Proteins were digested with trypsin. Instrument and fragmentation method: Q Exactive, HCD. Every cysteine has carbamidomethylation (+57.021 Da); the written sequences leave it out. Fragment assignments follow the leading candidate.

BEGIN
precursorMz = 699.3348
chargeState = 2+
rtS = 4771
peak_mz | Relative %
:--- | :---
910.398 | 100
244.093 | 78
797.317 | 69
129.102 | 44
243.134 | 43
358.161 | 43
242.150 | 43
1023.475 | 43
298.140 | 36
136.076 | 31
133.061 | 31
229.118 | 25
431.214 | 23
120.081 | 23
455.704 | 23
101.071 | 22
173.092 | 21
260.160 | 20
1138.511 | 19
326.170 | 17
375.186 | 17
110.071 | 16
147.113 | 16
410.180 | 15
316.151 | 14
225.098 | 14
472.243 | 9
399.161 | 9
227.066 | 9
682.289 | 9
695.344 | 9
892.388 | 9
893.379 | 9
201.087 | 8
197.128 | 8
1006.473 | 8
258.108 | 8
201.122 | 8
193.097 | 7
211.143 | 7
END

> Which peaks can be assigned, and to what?
immonium Q (101.071) | immonium H (110.071) | internal DL-28 (201.122) | b2 (225.098) | internal DL (229.118) | y2-18 (242.150) | y2-17 (243.134) | internal DQ (244.093) | y2 (260.160) | y3-17 (358.161) | y3 (375.186) | b8(2+) (399.161) | b4 (410.180) | b9(2+) (455.704) | b7 (682.289) | b8 (797.317) | b9-18 (892.388) | b9-17 (893.379) | b9 (910.398) | b10 (1023.475) | b11 (1138.511)

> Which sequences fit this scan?
SHGQSNADLIDQL
Confidence: confident, 99%
Runners-up: none

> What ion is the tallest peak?
m/z 910.398 is due to b9, that is, the first 9 residues (SHGQSNADL), charge 1+.